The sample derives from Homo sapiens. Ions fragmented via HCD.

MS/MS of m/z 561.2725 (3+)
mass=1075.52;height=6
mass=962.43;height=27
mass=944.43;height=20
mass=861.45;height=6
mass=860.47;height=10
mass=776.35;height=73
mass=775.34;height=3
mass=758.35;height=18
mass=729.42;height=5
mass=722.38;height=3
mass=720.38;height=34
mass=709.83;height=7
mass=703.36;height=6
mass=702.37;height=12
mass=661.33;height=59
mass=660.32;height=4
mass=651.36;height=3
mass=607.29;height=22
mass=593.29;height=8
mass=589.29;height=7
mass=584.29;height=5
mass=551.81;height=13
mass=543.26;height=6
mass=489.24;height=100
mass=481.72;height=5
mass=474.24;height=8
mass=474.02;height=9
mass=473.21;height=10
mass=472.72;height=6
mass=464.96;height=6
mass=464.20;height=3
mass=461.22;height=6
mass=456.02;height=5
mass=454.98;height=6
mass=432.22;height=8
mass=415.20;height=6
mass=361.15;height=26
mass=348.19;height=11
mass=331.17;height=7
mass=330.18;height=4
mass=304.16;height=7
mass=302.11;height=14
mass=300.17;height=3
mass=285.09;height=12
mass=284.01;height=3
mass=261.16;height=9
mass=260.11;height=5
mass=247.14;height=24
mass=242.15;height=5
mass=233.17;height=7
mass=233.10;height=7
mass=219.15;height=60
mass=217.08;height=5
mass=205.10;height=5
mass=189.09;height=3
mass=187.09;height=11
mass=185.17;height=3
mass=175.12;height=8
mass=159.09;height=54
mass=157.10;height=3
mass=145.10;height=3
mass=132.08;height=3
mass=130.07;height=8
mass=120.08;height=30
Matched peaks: y1 at 175.12, y2 at 304.16, y3 at 432.22, y4 at 489.24, y6 at 661.33, y6^2 at 331.17, y7 at 776.35, y8 at 962.43, y8^2 at 481.72, y9 at 1075.52, b2 at 247.14, b3 at 348.19, b5 at 607.29, b6 at 720.38, y3-NH3 at 415.20, y7-H2O at 758.35, y8-H2O at 944.43, y8-H2O^2 at 472.72, y8-NH3^2 at 473.21, y10-H2O^2 at 593.29, b3-H2O at 330.18, b4-H2O at 461.22, b5-H2O at 589.29, b6-H2O at 702.37, a2 at 219.15, internal DT-CO at 189.09, internal TM-CO at 205.10, internal DT at 217.08, internal TM at 233.10, internal QI at 242.15, internal MQ at 260.11, internal IW at 300.17, internal WD at 302.11, internal TMQ at 361.15, internal TMQI at 474.24, internal QIWD at 543.26, immonium F at 120.08, immonium W at 159.09
First choice: FVTMQIWDTAGQER
Confidence in the match: very high
Other contenders: n/a
Formula: C74H112N20O23S
Precursor mass error: +1.6 ppm
Explained intensity: 82%
Backbone bonds with an ion: 10 of 13
Species: Homo sapiens
Measured neutral mass: 1680.796 Da